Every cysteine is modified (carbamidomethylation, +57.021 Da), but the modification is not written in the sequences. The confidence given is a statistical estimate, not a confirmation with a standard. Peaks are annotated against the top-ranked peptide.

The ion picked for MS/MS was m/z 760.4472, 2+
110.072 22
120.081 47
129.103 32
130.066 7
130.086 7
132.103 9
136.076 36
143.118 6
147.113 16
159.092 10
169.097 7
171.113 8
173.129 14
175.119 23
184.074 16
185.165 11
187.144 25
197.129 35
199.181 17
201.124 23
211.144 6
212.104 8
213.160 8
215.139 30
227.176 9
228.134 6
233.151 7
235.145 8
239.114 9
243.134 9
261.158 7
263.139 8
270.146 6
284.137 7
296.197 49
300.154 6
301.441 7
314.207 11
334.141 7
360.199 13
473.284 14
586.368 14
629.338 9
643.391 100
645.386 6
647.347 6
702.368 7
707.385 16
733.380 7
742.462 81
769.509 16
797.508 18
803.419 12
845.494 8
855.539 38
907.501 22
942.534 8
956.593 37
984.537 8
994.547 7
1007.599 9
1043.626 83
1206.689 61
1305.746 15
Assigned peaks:
175.119 y1
360.199 y3
473.284 y4
586.368 y5
643.391 y6
742.462 y7
855.539 y8
956.593 y9
1043.626 y10
1206.689 y11
1305.746 y12
215.139 b2
314.207 b3
197.129 b2-H2O
296.197 b3-H2O
647.347 b6-H2O
187.144 a2
143.118 internal GL-CO
171.113 internal GL
173.129 internal TV-CO
185.165 internal LV-CO
199.181 internal LL-CO
201.124 internal TV
213.160 internal LV
227.176 internal LL
228.134 internal LN
235.145 internal VY-CO
263.139 internal VY
136.076 imm(Y)
Sequence: LTVYSTLVGLLNAR
ID confidence: confident
Not ruled out: none found
PTMs: none; Chemical formula: C69H118N18O20; Calculated mass: 1518.8770 Da; Bonds covered: 11 of 13; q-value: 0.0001; Source protein: Nuclear cap-binding protein subunit 1 isoform X1 (ncbp1, A0AC58H8Y9); Protein positions: 84-97; Protein's organism: Danio rerio; Measured neutral mass: 1518.880 Da; Order taken from the database: L1-T2, N12-A13

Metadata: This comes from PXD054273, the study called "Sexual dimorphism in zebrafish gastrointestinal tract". The origin of the sample is Danio rerio. Recorded for this sample: material: gastrointestinal tract. Proteins were proteolysed with trypsin. Mass spectrometer Q Exactive HF, fragmentation HCD.